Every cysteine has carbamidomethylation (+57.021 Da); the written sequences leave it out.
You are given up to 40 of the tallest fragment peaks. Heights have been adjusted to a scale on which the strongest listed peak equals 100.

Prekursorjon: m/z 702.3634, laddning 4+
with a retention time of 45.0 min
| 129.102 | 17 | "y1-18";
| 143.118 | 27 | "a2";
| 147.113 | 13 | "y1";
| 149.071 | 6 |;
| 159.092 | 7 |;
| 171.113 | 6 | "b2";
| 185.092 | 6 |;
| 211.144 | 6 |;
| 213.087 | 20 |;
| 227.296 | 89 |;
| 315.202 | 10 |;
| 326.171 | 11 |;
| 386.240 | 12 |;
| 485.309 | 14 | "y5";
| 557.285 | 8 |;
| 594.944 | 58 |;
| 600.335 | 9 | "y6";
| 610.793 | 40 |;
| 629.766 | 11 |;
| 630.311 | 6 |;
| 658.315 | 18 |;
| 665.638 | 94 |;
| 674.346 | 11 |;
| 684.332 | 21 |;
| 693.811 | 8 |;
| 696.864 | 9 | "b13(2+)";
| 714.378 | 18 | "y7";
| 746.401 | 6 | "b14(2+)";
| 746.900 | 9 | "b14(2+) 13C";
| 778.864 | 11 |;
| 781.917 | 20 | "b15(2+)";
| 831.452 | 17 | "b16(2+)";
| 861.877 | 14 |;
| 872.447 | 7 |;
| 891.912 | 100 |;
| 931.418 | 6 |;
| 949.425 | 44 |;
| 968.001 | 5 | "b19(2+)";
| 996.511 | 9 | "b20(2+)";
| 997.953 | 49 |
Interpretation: GIIDSTVGEHRQVVAVTGDGTNDGPALK [90%]
Modified residues: none
Monoisotopic mass: 2805.4257 Da
Bond coverage: 11 of 27
Source protein: Plasma membrane calcium-transporting ATPase 4 (ATP2B4, P23634)
Measured neutral mass: 2805.424 Da

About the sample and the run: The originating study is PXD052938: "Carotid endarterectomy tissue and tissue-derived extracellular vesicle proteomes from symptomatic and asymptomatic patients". The sample derives from Homo sapiens. Proteins were subjected to digestion with trypsin. Fragmentation was carried out by HCD, with Orbitrap Exploris 480 as the instrument.